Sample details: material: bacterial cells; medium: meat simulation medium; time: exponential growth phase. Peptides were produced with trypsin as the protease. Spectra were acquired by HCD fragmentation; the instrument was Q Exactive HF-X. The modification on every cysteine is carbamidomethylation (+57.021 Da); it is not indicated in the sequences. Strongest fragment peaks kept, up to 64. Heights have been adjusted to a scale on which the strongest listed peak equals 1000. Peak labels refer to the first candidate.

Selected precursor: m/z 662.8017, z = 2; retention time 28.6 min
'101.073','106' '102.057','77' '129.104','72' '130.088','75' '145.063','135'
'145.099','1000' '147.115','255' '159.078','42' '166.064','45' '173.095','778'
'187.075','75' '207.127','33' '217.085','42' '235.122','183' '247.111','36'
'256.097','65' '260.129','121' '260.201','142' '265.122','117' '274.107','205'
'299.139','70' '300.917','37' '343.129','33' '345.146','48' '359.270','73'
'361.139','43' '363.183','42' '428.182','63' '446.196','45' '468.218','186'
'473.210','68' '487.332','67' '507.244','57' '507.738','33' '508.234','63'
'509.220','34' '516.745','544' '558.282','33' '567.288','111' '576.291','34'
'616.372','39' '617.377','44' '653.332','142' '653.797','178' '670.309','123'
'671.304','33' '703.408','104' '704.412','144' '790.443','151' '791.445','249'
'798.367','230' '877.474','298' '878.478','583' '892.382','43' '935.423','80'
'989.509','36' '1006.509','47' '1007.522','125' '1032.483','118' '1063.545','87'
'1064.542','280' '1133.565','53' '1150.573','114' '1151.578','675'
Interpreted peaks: y3 +GMR at 363.183 | y5 +SG at 507.244 | y6 +Y at 670.309 | y7 +Q at 798.367 | y8 +H at 935.423 | y8^2 at 468.218 | y9 +P at 1032.483 | y9^2 at 516.745 | y9-H2O^2 at 507.738 | y9-NH3^2 at 508.234 | b4-H2O at 509.220 | a1 at 102.057 | a2 at 265.122 | precursor-H2O^2 at 653.797 | immonium Q at 101.073
First choice: EYPHQYSGGMR
Match confidence: 99%
Mods: none
Molecular formula: C57H81N17O18S
Calculated monoisotopic mass: 1323.5666 Da
From protein: ABC transporter ATP-binding protein (oppD, A0A1D2K3E4)
Residues: 153-163
Precursor neutral mass: 1323.589 Da
Probable second peptide in the scan: TASGESSSEQVIK (2+, m/z 661.83): y1 at 147.115 | b2 at 173.095 | b3 at 260.129 | y2 at 260.201 | y3 at 359.270 | b5 at 446.196 | y4 at 487.332 | y5 at 616.372 | y6 at 703.408 | y7 at 790.443 | y8 at 877.474 | y10 at 1063.545 | y11 at 1150.573